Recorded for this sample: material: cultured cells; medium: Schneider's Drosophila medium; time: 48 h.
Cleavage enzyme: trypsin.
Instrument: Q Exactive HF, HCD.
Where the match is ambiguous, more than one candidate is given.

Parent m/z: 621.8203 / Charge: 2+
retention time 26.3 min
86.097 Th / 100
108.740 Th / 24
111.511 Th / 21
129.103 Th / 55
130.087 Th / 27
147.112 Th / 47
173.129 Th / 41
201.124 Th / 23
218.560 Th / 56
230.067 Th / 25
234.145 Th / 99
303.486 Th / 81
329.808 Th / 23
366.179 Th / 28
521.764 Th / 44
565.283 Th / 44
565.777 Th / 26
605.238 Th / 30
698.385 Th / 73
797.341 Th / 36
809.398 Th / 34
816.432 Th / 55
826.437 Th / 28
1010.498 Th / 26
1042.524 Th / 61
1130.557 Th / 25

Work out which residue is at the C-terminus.
K, lysine.

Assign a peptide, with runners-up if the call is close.
LSSEQHDLVSK
Match probability: 0.99
Runners-up: none

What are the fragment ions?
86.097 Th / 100 imm L/I
108.740 Th / 24 ?
111.511 Th / 21 ?
129.103 Th / 55 y1-H2O+
130.087 Th / 27 y1-NH3+
147.112 Th / 47 y1+
173.129 Th / 41 a2+
201.124 Th / 23 b2+
218.560 Th / 56 ?
230.067 Th / 25 ?
234.145 Th / 99 y2+
303.486 Th / 81 ?
329.808 Th / 23 ?
366.179 Th / 28 internal HDL
521.764 Th / 44 y9++
565.283 Th / 44 y10++
565.777 Th / 26 ?
605.238 Th / 30 ?
698.385 Th / 73 y6+
797.341 Th / 36 b7+
809.398 Th / 34 ?
816.432 Th / 55 ?
826.437 Th / 28 y7+
1010.498 Th / 26 ?
1042.524 Th / 61 y9+
1130.557 Th / 25 ?

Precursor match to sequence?
The theoretical m/z is 621.8199, which gives an error of +0.7 ppm.

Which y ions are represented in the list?
y1, y2, y6, y7, y9 and y10.